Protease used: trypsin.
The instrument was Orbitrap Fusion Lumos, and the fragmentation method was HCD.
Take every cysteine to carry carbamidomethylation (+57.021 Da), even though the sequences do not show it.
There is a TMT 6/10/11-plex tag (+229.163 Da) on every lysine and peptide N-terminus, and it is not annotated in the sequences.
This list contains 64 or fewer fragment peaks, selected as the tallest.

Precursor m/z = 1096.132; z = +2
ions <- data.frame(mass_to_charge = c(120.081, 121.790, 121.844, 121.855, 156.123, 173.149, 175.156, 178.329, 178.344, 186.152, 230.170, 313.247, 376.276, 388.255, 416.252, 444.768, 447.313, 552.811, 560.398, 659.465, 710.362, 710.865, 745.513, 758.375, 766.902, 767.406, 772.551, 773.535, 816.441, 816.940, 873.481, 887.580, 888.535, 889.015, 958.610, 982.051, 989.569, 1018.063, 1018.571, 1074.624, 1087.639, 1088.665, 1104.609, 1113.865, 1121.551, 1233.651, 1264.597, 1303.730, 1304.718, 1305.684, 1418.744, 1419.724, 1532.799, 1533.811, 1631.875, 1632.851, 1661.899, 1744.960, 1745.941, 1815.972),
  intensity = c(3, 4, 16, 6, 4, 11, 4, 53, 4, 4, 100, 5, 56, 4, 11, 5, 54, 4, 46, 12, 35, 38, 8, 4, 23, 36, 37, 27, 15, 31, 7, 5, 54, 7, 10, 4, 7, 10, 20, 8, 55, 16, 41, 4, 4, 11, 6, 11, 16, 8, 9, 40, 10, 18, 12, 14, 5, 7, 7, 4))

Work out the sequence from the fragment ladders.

Precursor (2+) at m/z 1096.132: neutral mass 2190.249 Da.

y ladder, starting at 19.018 for water plus a proton, read from the C-terminus:
y1 376.276: +357.258 = K(+229.16)
y2 447.313: +71.037 = A
y3 560.398: +113.085 = L/I
y4 659.465: +99.067 = V
y5 772.551: +113.086 = L/I
y6 887.580: +115.029 = D
y7 958.610: +71.030 = A
y? 1303.730: +345.120 = a stretch of undetermined residues
y? 1418.744: +115.014 = D
Final y -> MH+: 772.51 = a gap that fits K(+229.16) + W, after taking off the terminal +229.16 (order open)

b series from the N-terminal end, starting value H+ (1.007):
b1 416.252: +415.245 = W with the terminal +229.16
b3 888.535: +472.283 = a gap that fits D + K(+229.16) (order open)
b4 989.569: +101.034 = T
b5 1104.609: +115.040 = D
b6 1233.651: +129.042 = E
b? 1419.724: +186.073 = a gap that fits W, or A + D, or E + G (order open)
b? 1532.799: +113.075 = L/I
b? 1631.875: +99.076 = V
b? 1744.960: +113.085 = L/I
Gap between the last b ion and the whole peptide (MH+, less water): 428.29 = a gap that fits A + K(+229.16) (order open)

b 416.252 plus y 1418.744 differs from the neutral mass plus two protons by 357.27 = K(+229.16)

The peptide matched here is WKDTDEADLVLAK; its mass is calculated as 2190.250 Da. The ladders do not distinguish L from I.

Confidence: 0.99
Ion assignments: [(230.170, "cleaved tag"), (376.276, "y1"), (388.255, "a1"), (416.252, "b1"), (447.313, "y2"), (560.398, "y3"), (659.465, "y4"), (710.362, "b8²⁺"), (710.865, "b8²⁺ M+1"), (745.513, "a2"), (766.902, "b9²⁺"), (767.406, "b9²⁺ M+1"), (772.551, "y5"), (816.441, "b10²⁺"), (887.580, "y6"), (888.535, "b3"), (958.610, "y7"), (989.569, "b4"), (1104.609, "b5"), (1233.651, "b6"), (1303.730, "y10"), (1418.744, "y11"), (1419.724, "b8"), (1532.799, "b9"), (1533.811, "b9 M+1"), (1631.875, "b10"), (1744.960, "b11"), (1815.972, "b12")]